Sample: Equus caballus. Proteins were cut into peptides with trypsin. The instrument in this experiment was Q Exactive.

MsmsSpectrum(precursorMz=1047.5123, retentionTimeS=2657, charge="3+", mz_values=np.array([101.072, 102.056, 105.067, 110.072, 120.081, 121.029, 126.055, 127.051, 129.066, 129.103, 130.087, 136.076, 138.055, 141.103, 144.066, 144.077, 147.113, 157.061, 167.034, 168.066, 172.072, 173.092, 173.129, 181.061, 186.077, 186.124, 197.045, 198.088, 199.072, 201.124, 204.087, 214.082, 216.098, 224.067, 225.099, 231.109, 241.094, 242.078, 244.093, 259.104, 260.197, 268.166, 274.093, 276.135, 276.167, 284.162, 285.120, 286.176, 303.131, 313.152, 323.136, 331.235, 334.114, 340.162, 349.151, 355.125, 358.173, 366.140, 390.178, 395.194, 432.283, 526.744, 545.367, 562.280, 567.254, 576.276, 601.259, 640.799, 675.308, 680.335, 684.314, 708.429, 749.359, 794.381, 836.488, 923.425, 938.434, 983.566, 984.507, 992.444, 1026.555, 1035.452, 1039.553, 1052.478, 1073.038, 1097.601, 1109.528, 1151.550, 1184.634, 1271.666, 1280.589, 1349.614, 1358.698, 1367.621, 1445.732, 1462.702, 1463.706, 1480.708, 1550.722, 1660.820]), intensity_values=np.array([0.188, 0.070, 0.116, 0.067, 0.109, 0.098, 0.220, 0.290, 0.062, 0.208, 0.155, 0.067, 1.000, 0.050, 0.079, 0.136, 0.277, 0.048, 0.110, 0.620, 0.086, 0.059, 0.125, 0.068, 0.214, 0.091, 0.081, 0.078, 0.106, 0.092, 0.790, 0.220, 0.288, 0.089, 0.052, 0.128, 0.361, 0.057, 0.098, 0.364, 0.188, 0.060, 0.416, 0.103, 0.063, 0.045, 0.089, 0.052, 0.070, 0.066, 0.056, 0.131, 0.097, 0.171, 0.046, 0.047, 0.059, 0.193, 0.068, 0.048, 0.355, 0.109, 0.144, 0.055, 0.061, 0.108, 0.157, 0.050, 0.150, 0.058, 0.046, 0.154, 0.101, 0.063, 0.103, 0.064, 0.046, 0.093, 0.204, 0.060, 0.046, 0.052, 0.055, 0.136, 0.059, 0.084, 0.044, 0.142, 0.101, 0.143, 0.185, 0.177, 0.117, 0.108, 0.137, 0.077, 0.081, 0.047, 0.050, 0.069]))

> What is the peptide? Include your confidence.
(cam)-NSVNELSHNVESISQSSSSNFQYITALK - 0.85

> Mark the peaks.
{"101.07": "imm. Q", "102.06": "imm. E", "110.07": "imm. H", "120.08": "imm. F", "129.10": "y1-H2O+", "130.09": "y1-NH3+", "136.08": "imm. Y", "144.08": "a1+", "147.11": "y1+", "172.07": "b1+", "173.09": "internal-TA", "173.13": "internal-LS-CO", "198.09": "internal-SQ-H2O", "201.12": "internal-LS", "216.10": "internal-SQ", "225.10": "internal-SH", "231.11": "a2+", "241.09": "b2-H2O+", "242.08": "b2-NH3+", "244.09": "internal-NE", "259.10": "b2+", "260.20": "y2+", "268.17": "internal-ITA-H2O", "276.14": "internal-FQ", "285.12": "internal-SQS-H2O", "286.18": "internal-ITA", "303.13": "internal-SQS", "331.24": "y3+", "340.16": "b3-H2O+", "349.15": "internal-SNF", "358.17": "b3+", "390.18": "internal-NFQ", "432.28": "y4+", "526.74": "b9++", "545.37": "y5+", "576.28": "b10++", "601.26": "b5+", "640.80": "b11++", "675.31": "b12-H2O++", "684.31": "b12++", "708.43": "y6+", "836.49": "y7+", "938.43": "b8+", "983.57": "y8+", "1035.45": "b9-NH3+", "1052.48": "b9+", "1097.60": "y9+", "1151.55": "b10+", "1184.63": "y10+", "1271.67": "y11+", "1280.59": "b11+", "1349.61": "b12-H2O+", "1358.70": "y12+", "1367.62": "b12+", "1445.73": "y13+", "1462.70": "b13-H2O+", "1463.71": "b13-H2O+ isotope", "1480.71": "b13+", "1550.72": "b14-NH3+", "1660.82": "y15+"}

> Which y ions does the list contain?
y1, y2, y3, y4, y5, y6, y7, y8, y9, y10, y11, y12, y13 and y15.

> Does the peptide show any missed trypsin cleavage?
No missed sites.

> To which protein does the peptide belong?
Fibrinogen beta chain (FGB, F6PH38), residues 129 to 156.